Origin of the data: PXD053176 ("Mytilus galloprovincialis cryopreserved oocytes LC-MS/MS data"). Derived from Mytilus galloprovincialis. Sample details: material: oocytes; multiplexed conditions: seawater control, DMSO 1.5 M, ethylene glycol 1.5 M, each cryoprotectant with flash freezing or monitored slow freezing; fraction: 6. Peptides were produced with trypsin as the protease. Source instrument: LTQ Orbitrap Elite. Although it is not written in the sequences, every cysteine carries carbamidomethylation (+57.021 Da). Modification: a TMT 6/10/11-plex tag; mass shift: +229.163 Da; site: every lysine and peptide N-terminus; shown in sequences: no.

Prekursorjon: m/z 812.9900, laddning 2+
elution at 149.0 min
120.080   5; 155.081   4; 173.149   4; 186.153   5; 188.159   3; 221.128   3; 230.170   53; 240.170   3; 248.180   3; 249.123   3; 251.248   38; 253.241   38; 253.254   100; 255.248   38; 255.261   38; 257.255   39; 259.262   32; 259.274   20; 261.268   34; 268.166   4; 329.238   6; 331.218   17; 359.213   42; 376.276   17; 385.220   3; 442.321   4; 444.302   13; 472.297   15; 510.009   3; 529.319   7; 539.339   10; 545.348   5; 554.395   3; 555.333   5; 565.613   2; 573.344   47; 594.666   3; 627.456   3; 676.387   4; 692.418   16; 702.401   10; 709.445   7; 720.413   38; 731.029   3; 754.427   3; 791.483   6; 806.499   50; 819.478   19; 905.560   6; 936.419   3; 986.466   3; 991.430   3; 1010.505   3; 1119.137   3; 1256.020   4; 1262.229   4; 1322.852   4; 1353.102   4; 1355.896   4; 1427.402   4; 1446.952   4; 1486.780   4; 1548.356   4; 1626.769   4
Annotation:
| m/z | ion |
|---|---|
| 120.08 | F immonium |
| 230.17 | whole tag |
| 268.17 | internal PGL |
| 331.22 | a1 |
| 359.21 | b1 |
| 376.28 | y1 |
| 444.30 | a2 |
| 472.30 | b2 |
| 539.34 | y2 |
| 545.35 | a3 |
| 555.33 | b3-18 |
| 573.34 | b3 |
| 692.42 | y4-17 |
| 702.40 | b4-18 |
| 709.45 | y4 |
| 720.41 | b4 |
| 791.48 | a5 |
| 806.50 | y5 |
| 819.48 | b5 |
| 905.56 | y6 |
Match: EITFVPGLYK
Estimated confidence: almost certain, 99%
Monoisotopic mass: 1623.9642 Da; Error: +0.8 ppm; Explained intensity: 43%; Bonds covered: 8 of 9; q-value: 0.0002; Precursor neutral mass: 1623.965 Da